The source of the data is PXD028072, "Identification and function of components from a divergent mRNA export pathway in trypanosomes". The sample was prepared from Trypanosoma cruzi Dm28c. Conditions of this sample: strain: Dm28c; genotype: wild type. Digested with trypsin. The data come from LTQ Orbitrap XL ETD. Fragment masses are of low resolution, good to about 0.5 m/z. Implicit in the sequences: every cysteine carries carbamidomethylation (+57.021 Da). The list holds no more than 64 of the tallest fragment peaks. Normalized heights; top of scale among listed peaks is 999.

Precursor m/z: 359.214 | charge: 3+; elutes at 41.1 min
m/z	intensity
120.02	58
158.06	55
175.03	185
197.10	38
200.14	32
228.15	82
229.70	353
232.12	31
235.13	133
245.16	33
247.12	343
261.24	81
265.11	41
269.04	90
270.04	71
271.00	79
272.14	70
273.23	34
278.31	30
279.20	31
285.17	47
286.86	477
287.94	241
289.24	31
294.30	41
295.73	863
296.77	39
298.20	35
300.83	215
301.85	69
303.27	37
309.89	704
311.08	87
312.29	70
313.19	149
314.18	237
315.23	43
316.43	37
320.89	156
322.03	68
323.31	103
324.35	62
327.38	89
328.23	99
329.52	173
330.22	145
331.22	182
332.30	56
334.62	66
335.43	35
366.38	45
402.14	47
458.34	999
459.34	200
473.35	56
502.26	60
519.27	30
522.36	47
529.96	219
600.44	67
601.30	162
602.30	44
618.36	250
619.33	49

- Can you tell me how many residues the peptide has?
  Residue count: 9.

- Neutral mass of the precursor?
  It is 1074.620 Da, since (m/z − 1.00728) × 3 gives that value.

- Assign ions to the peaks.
  458.34 y(4), 309.89 b(5)(2+), 229.70 y(4)(2+), 618.36 b(5), 300.83 b(5)-H2O(2+), 459.34 y(4) iso1, 175.03 y(1), 328.23 y(3)-NH3, 120.02 Imm-F, 619.33 b(5) iso1, 279.20 y(5)(2+), 519.27 b(4)

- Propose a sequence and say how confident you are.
  QKDFVIGIR [95%]

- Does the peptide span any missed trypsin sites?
  1 left uncut: after K2.

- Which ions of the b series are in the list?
  b4 and b5.